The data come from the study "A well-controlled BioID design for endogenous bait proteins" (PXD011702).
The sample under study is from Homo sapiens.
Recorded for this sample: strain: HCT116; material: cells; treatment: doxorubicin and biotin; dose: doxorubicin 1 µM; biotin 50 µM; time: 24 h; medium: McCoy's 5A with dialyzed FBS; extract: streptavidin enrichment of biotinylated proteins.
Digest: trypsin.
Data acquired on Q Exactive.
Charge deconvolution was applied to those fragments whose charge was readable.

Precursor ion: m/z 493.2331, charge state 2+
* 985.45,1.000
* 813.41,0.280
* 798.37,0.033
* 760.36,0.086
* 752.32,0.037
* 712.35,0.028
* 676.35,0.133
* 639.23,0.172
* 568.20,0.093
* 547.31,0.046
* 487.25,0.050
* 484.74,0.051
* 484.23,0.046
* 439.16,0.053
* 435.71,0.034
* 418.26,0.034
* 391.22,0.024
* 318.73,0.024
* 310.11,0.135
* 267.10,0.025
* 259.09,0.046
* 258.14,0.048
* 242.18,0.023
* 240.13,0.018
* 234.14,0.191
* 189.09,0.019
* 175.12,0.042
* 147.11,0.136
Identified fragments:
ion	m/z
y1+	147.11
y2+	234.14
int. EE	259.09
b3+	310.11
y4+	418.26
y8++	435.71
b4+	439.16
parent-H2O++	484.23
y5+	547.31
b5+	568.20
b6+	639.23
y6+	676.35
b7+	752.32
y7+	813.41
parent+	985.45
Hits: {"DGHEEALSK": 0.99}
Calculated mass: 984.4512 Da
Precursor mass error: +0.4 ppm
Backbone bonds with an ion: 8 of 8
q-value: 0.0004
From protein: Abnormal spindle-like microcephaly-associated protein (ASPM, Q8IZT6)
Measured neutral mass: 984.452 Da